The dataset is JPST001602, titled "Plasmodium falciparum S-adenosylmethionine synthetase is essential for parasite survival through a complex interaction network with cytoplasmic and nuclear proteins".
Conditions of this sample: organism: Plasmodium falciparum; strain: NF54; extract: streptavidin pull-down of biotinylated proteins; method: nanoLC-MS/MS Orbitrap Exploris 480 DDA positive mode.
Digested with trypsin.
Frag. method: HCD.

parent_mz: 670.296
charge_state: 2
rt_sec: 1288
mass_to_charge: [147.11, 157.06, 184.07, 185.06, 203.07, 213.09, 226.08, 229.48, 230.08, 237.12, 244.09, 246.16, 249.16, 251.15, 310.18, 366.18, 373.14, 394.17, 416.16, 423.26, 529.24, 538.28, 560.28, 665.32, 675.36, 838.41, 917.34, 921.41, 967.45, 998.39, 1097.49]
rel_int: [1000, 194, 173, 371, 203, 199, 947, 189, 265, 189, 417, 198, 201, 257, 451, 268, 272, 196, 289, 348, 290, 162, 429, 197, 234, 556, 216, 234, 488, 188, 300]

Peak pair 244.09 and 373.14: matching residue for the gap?
The interval measures 129.05 and matches glutamate (E), residue mass 129.04.

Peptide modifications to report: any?
Yes, namely acetylation on the N-terminus.

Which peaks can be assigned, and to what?
147.11 = y1 +K, 310.18 = y2 +Y, 423.26 = y3 +L, 675.36 = y5 +DH, 838.41 = y6 +Y, 967.45 = y7 +E, 244.09 = b2 +[Acetyl]-SN, 373.14 = b3 +E, 917.34 = b7, 226.08 = b2-H2O, 251.15 = int HL, 366.18 = int DHL, 529.24 = int YDHL

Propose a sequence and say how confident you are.
[Acetyl]-SNEEYDHLYK
Posterior probability: 99%

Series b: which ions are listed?
b2, b3 and b7.

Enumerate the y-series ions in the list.
y1, y2, y3, y5, y6 and y7.

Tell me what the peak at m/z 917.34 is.
Ion b7 is the peak at m/z 917.34: the first 7 residues (SNEEYDH), charge 1+.

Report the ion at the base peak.
m/z 147.11 corresponds to y1, i.e. the last residue (K), charge 1+.